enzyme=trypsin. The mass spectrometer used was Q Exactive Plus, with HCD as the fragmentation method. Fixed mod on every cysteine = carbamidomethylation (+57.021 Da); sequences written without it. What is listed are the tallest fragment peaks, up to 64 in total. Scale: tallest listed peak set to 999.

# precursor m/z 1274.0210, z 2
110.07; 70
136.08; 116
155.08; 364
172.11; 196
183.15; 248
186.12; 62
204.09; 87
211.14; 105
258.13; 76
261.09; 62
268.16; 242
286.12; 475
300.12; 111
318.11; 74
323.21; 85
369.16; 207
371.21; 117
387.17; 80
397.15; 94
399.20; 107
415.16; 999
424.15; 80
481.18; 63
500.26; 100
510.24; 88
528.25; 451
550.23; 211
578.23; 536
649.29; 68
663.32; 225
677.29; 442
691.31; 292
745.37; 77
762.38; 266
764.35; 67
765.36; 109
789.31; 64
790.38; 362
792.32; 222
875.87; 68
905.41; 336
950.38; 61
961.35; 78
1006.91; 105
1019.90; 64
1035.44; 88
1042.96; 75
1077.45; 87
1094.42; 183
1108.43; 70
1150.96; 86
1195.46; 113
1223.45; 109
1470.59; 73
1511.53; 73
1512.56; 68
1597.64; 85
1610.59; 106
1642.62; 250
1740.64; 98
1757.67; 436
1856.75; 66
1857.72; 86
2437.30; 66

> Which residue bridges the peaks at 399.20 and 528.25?
The gap is 129.05, which matches glutamate (E), residue mass 129.04.

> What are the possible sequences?
1. LPGMEYVDGDFQCHTFDSSNVE [almost certain, 99%]

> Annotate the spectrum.
internal PGME at 415.16 | internal PGMEY at 578.23 | internal PGM at 286.12 | b5 at 528.25 | internal PGMEYV at 677.29 | y15 at 1757.67 | b7 at 790.38 | b8 at 905.41 | b6 at 691.31 | a7 at 762.38 | y14 at 1642.62 | a2 at 183.15 | b3 at 268.16 | a6 at 663.32 | a4 at 371.21 | Y immonium at 136.08 | y10 at 1195.46 | b4 at 399.20 | b17^2 at 1006.91 | b2 at 211.14 | y15-NH3 at 1740.64 | y9 at 1035.44 | b5-H2O at 510.24 | b10 at 1077.45 | b20^2 at 1150.96 | internal MEY at 424.15 | internal GME at 318.11 | y12 at 1470.59 | H immonium at 110.07 | b15^2 at 875.87 | y16 at 1856.75

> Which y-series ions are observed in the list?
y9, y10, y12, y14, y15 and y16.